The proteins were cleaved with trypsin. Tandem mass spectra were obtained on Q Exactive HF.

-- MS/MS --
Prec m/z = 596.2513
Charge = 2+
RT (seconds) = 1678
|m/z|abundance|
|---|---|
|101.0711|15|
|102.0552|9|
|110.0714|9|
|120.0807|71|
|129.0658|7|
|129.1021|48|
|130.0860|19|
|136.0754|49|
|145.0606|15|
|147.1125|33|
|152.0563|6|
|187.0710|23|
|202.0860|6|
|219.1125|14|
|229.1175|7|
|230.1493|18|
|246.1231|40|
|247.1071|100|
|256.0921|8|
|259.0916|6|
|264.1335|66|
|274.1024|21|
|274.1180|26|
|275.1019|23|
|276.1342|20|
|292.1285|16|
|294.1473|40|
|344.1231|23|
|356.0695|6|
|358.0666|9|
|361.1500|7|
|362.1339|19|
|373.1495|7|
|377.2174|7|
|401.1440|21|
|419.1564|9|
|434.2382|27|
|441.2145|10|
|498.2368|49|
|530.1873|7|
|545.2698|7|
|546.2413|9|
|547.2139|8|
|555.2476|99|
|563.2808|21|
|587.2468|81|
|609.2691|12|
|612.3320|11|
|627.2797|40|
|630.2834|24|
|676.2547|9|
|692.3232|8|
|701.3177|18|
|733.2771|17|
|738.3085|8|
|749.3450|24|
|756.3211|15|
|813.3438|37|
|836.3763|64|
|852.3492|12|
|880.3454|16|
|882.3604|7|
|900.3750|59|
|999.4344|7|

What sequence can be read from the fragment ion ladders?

Neutral precursor mass: 1190.488 Da, from m/z 596.2513 at charge 2+.

y ladder as read from the C-terminus, with water plus a proton (19.018) as the base:
y1 147.1125: +128.0947 = K
y2 294.1473: +147.0348 = M(+15.99)
y3 441.2145: +147.0672 = F
y4 498.2368: +57.0223 = G
y5 627.2797: +129.0429 = E
y6 756.3211: +129.0414 = E
y7 813.3438: +57.0227 = G
y8 900.3750: +87.0312 = S
Mass difference, last y ion to MH+: 291.12 = a gap that fits Q + Y (order open)

Combined: (291.12 Da)SGEEGFM(+15.99)K. These steps give only the mass of each gap.

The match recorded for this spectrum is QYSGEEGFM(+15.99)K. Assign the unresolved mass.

291.12 Da is QY, whose residues add up to 291.122.
Its calculated mass is 1190.491 Da, and the precursor gives 1190.488.

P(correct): 99%
Peaks accounted for:
y1 147.11
y2 294.15
y3 441.21
y4 498.24
y5 627.28
y6 756.32
y7 813.34
y8 900.38
b2 292.13
y1-H2O 129.10
y1-NH3 130.09
y2-CH4SO 230.15
y3-CH4SO 377.22
y4-CH4SO 434.24
y5-CH4SO 563.28
y5-H2O 609.27
y6-CH4SO 692.32
y6-H2O 738.31
y7-CH4SO 749.35
y8-CH4SO 836.38
y8-H2O 882.36
y9-CH4SO 999.43
b2-H2O 274.12
b2-NH3 275.10
b3-H2O 361.15
b3-NH3 362.13
b4-NH3 419.16
b5-H2O 547.21
b6-H2O 676.25
b7-H2O 733.28
b8-H2O 880.35
a1 101.07
a2 264.13
prec-H2O^2 587.25
internal SG 145.06
internal GE 187.07
internal SGE-H2O 256.09
internal EE 259.09
internal SGE 274.10
immonium E 102.06
immonium F 120.08
immonium Y 136.08